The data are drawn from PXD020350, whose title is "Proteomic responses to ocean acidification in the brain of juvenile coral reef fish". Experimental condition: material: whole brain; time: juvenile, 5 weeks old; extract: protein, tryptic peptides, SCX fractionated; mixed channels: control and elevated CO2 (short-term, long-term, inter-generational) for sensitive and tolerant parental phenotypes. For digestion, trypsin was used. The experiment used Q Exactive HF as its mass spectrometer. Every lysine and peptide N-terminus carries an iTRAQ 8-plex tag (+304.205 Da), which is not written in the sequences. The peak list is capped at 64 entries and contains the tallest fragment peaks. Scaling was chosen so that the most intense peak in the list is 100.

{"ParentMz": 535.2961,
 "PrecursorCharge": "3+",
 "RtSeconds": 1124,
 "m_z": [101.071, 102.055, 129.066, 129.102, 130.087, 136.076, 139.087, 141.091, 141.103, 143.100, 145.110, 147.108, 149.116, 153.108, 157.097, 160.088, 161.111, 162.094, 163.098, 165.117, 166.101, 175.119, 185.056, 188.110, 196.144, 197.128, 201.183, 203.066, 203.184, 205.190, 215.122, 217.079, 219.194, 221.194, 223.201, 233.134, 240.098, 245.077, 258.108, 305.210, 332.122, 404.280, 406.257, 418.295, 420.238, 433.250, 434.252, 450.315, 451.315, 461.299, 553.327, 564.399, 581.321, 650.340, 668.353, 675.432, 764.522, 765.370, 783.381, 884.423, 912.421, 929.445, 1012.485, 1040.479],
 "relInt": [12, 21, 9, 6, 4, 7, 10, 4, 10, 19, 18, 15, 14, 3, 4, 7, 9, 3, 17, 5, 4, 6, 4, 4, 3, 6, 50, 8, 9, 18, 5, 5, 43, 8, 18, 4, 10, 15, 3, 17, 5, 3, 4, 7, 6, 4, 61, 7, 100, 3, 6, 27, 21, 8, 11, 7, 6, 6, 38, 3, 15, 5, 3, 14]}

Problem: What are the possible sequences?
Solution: EFSDEQIK, probability 0.99

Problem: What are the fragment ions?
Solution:
* 451.315 = y1
* 434.252 = b1
* 783.381 = b4
* 564.399 = y2
* 102.055 = E immonium
* 581.321 = b2
* 305.210 = tag ion
* 912.421 = b5
* 1040.479 = b6
* 101.071 = Q immonium
* 668.353 = b3
* 650.340 = b3-H2O
* 675.432 = y3-NH3
* 765.370 = b4-H2O
* 553.327 = a2
* 406.257 = a1
* 1012.485 = a6
* 884.423 = a5

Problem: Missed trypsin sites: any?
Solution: Count: 0.